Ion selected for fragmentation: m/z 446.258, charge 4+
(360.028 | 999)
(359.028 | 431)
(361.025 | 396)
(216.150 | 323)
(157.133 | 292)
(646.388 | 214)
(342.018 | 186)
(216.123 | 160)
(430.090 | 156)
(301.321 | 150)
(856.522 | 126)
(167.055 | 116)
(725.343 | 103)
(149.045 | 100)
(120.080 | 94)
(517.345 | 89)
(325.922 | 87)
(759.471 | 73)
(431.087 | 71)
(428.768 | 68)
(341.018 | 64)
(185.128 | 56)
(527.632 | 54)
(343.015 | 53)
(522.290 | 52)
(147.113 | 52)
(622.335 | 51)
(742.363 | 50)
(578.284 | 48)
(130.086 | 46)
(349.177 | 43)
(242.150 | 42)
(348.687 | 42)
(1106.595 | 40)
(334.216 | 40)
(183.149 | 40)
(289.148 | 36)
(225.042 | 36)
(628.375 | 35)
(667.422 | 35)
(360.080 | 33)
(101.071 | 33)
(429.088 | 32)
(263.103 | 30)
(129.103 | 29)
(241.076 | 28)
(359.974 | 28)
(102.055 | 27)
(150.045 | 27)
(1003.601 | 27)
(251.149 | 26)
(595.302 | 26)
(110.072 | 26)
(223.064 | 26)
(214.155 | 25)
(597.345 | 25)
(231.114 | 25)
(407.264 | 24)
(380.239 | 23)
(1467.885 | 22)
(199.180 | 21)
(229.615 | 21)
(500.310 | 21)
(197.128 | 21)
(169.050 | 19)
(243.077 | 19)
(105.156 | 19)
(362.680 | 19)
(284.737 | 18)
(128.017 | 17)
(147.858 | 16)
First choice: ALQLLHCFPLETRLK (confidence 0.99)
Modifications: none; Formula: C82H136N22O20S; Protein match: Ubiquitin-like modifier-activating enzyme 6 (Uba6, Q8C7R4); Position in protein: 715-729; Organism: Mus musculus; Precursor neutral mass: 1781.003 Da
Assignments:
101.07,imm Q
102.06,imm E
110.07,imm H
120.08,imm F
129.10,y1-H2O
130.09,y1-NH3
147.11,y1
157.13,a2
185.13,b2
380.24,y6++
428.77,y7++
517.35,y4
622.34,y10++
628.38,y5-H2O
646.39,y5
759.47,y6
856.52,y7
1003.60,y8
1106.60,y9

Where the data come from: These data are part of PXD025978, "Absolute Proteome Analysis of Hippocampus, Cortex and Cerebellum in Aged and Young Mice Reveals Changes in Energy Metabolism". The sample comes from Mus musculus. Sample details: strain: C57BL/10J; extract: SDS lysate, MED FASP LysC and trypsin digest. Digested with trypsin. The instrument in this experiment was Q Exactive HF; ions were fragmented by HCD.